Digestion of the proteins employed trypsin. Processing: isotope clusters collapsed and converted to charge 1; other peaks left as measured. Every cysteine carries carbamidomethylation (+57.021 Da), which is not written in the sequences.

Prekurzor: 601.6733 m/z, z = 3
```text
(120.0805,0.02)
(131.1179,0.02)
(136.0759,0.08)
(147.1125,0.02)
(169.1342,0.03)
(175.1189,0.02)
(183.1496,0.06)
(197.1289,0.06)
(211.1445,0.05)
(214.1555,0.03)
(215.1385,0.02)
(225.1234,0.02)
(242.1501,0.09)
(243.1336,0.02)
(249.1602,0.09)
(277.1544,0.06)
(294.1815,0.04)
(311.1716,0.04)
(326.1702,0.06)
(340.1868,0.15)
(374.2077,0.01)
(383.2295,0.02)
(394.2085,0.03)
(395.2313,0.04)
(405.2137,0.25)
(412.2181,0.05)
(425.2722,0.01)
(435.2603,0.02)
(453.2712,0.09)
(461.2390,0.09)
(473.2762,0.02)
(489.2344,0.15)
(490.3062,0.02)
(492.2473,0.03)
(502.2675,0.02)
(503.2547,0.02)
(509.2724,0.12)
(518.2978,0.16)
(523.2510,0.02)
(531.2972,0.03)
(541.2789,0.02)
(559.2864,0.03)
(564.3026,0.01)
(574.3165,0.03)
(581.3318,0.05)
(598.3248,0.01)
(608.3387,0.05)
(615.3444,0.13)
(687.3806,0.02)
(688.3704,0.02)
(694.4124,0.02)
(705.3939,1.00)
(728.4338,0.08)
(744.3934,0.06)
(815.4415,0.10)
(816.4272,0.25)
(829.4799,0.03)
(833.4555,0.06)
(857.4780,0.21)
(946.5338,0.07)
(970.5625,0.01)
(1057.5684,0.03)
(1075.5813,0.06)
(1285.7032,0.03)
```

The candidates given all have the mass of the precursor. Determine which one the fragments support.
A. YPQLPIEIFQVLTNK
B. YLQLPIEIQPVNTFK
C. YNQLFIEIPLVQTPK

B, i.e. YLQLPIEIQPVNTFK. Series b and y, matched ions: 2 for A, 17 for B and 2 for C.

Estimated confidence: very high
Assignments: 120.0805 = immonium F, 136.0759 = immonium Y, 147.1125 = y1, 169.1342 = PV-CO internal, 183.1496 = LP-CO internal, 197.1289 = PV internal, 211.1445 = LP internal, 214.1555 = LQ-CO internal, 215.1385 = IE-CO internal, 225.1234 = IE-H2O internal, 242.1501 = LQ internal, 243.1336 = IE internal, 249.1602 = a2, 277.1544 = b2, 294.1815 = y2, 311.1716 = PVN internal, 340.1868 = PIE internal, 395.2313 = y3, 405.2137 = b3, 412.2181 = PVNT internal, 453.2712 = LPIE internal, 490.3062 = a4, 492.2473 = y4-NH3, 509.2724 = y4, 518.2978 = b4, 559.2864 = PVNTF internal, 581.3318 = PIEIQ internal, 598.3248 = b5-NH3, 608.3387 = y5, 615.3444 = b5, 687.3806 = y6-H2O, 688.3704 = y6-NH3, 705.3939 = y6, 728.4338 = b6, 815.4415 = y7-H2O, 816.4272 = y7-NH3, 829.4799 = a7, 833.4555 = y7, 857.4780 = b7, 946.5338 = y8, 970.5625 = b8, 1057.5684 = y9-H2O, 1075.5813 = y9, 1285.7032 = y11